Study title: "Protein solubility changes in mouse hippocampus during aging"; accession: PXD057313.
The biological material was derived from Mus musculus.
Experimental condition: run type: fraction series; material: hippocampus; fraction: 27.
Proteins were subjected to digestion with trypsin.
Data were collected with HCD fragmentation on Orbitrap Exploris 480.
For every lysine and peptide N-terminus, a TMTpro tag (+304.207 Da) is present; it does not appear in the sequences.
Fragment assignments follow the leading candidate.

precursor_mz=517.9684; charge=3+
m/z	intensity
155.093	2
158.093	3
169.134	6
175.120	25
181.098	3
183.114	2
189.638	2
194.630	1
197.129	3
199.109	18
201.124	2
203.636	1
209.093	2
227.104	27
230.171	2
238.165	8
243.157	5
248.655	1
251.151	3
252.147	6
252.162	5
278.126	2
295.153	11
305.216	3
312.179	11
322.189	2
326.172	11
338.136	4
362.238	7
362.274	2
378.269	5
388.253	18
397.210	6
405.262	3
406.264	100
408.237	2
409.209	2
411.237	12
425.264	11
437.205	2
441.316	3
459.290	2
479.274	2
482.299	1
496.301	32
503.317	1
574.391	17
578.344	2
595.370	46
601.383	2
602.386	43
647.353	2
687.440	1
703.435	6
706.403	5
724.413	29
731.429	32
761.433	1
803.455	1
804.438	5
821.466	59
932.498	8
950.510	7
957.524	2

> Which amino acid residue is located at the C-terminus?
Arginine, written R.

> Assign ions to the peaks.
175.120: y_1 +R | 312.179: y_2 +H | 425.264: y_3 +I | 496.301: y_4 +A | 248.655: y_4++ | 595.370: y_5 +V | 724.413: y_6 +E | 821.466: y_7 +P | 411.237: y_7++ | 950.510: y_8 +E | 406.264: b_1 +T | 503.317: b_2 +P | 602.386: b_3 +V | 731.429: b_4 +E | 957.524: b_6 +PE | 158.093: y_1-NH3 | 295.153: y_2-NH3 | 408.237: y_3-NH3 | 479.274: y_4-NH3 | 578.344: y_5-NH3 | 706.403: y_6-H2O | 803.455: y_7-H2O | 804.438: y_7-NH3 | 932.498: y_8-H2O | 378.269: a_1 | 574.391: a_3 | 703.435: a_4 | 169.134: internal PV-CO | 197.129: internal PV | 199.109: internal EP-CO | 209.093: internal EP-H2O | 227.104: internal EP | 251.151: internal IH | 322.189: internal AIH | 326.172: internal PVE | 397.210: internal PEVA | 647.353: internal PEVAIH | 305.216: cleaved tag

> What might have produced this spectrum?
{"TPVEPEVAIHR": "very strong"}